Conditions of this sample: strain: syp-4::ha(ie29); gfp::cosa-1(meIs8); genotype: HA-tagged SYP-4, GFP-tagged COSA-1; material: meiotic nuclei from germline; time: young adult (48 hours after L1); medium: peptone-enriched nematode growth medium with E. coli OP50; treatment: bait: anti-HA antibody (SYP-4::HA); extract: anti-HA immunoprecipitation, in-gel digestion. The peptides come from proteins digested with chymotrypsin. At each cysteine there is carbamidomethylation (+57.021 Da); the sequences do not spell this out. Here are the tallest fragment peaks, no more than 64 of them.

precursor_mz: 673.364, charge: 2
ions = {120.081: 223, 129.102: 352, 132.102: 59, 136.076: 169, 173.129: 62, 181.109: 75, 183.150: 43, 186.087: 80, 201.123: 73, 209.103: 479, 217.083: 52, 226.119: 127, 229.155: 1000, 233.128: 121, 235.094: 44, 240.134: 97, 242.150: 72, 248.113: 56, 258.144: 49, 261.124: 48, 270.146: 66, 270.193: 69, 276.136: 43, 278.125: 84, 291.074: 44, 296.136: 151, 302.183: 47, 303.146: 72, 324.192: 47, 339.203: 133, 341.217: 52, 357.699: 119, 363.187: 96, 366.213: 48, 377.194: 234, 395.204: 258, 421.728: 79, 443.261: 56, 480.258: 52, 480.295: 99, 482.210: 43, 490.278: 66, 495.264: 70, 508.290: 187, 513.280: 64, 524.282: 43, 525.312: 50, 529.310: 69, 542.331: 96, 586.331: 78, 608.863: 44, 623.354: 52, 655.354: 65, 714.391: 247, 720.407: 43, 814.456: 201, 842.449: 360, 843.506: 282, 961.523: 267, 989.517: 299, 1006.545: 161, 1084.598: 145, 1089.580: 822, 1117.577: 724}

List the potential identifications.
1. LRGTTGQQFQPL | 99%

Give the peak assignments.
imm. F	120.08
y1	132.10
y2	229.16
b2	270.19
y3-18	339.20
b7^2	357.70
b8^2	421.73
b9^2	495.26
b5	529.31
b6	586.33
b7	714.39
a8	814.46
b8	842.45
a9	961.52
b9	989.52
a10	1089.58
b10	1117.58